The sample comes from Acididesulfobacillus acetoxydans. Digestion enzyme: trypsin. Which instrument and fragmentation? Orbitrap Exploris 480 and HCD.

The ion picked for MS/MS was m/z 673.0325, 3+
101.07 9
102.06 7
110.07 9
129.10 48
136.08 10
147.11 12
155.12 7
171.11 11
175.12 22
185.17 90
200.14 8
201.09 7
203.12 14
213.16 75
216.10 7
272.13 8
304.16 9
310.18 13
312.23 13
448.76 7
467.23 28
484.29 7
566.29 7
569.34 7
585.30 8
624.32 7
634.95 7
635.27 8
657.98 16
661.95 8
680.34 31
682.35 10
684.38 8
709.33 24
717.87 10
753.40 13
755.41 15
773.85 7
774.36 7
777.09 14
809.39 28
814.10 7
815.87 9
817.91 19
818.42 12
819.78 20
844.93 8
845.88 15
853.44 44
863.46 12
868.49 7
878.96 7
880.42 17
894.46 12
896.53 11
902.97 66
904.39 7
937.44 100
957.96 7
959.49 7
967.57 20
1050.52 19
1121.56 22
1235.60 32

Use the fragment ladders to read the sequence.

In neutral form, the 3+ precursor at m/z 673.0325 has a mass of 2016.076 Da.

For the y series, read from the C-terminus and start from water plus a proton (19.018):
y1 175.12: +156.10 = R
y2 304.16: +129.04 = E
y3 467.23: +163.07 = Y
y4 566.29: +99.06 = V
y5 680.34: +114.05 = N
y6 809.39: +129.05 = E
y7 880.42: +71.03 = A
y8 937.44: +57.02 = G
y9 1050.52: +113.08 = L/I
y10 1121.56: +71.04 = A
y11 1235.60: +114.04 = N
Subtract the last y ion from the whole peptide (MH+): 781.48 = a gap, left open

From a start of one proton (1.007), the b ions read from the N-terminal end:
b2 213.16: +212.15 = a mass that would fit L/I + V
b3 312.23: +99.07 = V
b? 896.53: +584.30 = a gap, left open
b? 967.57: +71.04 = A

b 312.23 plus y 1235.60 differs from the neutral mass plus two protons by 470.26 = a gap, left open

What the steps support is [212.15]V[470.26]NALGAENVYER; they leave the rest open. L = Leu or Ile.

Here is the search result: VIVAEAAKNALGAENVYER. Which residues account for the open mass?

The gap of 212.15 is VI, calculated 212.152.
The gap of 470.26 is AEAAK, calculated 470.249.
Whole peptide: calculated 2016.064 Da, measured 2016.076.

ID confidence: confident, 99%
Peak assignments:
102.06,immonium E
136.08,immonium Y
171.11,VA internal
175.12,y1
185.17,a2
200.14,AK internal
201.09,AE internal
213.16,b2
272.13,AEA internal
304.16,y2
312.23,b3
448.76,b9^2
467.23,y3
484.29,b10^2
566.29,y4
569.34,b12^2
680.34,y5
682.35,y12^2
717.87,y13^2
753.40,y14^2
809.39,y6
817.91,y15^2
844.93,y16-NH3^2
853.44,y16^2
880.42,y7
894.46,y17-NH3^2
896.53,b9
902.97,y17^2
937.44,y8
967.57,b10
1050.52,y9
1121.56,y10
1235.60,y11